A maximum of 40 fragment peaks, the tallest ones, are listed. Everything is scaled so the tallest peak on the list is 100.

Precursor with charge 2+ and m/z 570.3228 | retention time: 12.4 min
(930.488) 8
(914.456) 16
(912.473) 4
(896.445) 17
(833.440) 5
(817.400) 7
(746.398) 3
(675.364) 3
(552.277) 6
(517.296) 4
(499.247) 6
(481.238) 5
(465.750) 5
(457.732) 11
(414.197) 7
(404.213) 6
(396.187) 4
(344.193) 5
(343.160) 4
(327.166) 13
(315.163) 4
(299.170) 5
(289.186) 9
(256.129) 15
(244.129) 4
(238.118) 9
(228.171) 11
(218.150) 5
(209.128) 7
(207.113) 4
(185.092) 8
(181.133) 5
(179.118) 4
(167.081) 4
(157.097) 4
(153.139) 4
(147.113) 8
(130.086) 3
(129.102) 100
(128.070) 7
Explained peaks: none made
Peptide matches: unknown
Neutral mass: 1138.631 Da

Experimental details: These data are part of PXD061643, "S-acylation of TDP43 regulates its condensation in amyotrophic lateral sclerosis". Sample from Homo sapiens. Recorded for this sample: strain: SH-SY5Y; material: cells; genotype: control vector; extract: streptavidin pull-down. Proteins were cut into peptides with trypsin. Fragment spectra were generated by HCD and measured on Q Exactive.